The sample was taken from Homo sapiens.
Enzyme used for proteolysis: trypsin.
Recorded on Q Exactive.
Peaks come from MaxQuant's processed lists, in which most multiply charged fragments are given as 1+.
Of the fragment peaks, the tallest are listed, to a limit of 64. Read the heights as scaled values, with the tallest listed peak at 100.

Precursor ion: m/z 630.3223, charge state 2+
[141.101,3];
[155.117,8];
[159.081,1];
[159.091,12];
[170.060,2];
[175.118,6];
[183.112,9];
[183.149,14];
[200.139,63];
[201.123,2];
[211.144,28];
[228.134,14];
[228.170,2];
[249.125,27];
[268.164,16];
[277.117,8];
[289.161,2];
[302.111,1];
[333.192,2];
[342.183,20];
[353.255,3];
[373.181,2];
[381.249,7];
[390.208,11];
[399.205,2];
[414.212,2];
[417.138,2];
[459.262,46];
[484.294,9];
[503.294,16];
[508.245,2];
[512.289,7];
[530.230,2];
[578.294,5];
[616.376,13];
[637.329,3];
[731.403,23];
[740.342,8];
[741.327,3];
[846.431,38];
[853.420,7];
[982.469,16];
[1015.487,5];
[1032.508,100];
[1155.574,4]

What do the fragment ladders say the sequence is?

At charge 2+, a precursor m/z of 630.3223 gives a neutral mass of 1258.630 Da.

Starting from water plus a proton (19.018), the y series reads from the C-terminus:
y1 175.118: +156.100 = R
y2 289.161: +114.043 = N
y3 390.208: +101.047 = T
y4 503.294: +113.086 = L/I
y5 616.376: +113.082 = L/I
y6 731.403: +115.027 = D
y7 846.431: +115.028 = D
y8 1032.508: +186.077 = W
The gap from the last y ion to the whole peptide (MH+) is 227.13, which corresponds to a gap, perhaps A + R, or L/I + N, or Q + V

b series read N-terminus first; origin at a proton (1.007):
b2 228.134: +227.127 = a gap, perhaps A + R, or L/I + N, or Q + V
b3 414.212: +186.078 = W

Sequence with mass gaps: [gap 227.127]WDDLLTNR. Mass does not tell L from I, so L stands for either.

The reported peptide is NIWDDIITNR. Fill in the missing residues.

227.127 = NI (calculated 227.127)
The peptide's calculated mass is 1258.631 Da.

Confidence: confident, 99%
Assignments: 175.118 y1 +R, 289.161 y2 +N, 390.208 y3 +T, 503.294 y4 +I, 616.376 y5 +I, 731.403 y6 +D, 846.431 y7 +D, 1032.508 y8 +W, 228.134 b2 +NI, 414.212 b3 +W, 373.181 y3-NH3, 1015.487 y8-NH3, 508.245 y8-NH3 2+, 200.139 a2, 302.111 internal WD, 417.138 internal WDD, 159.091 immonium W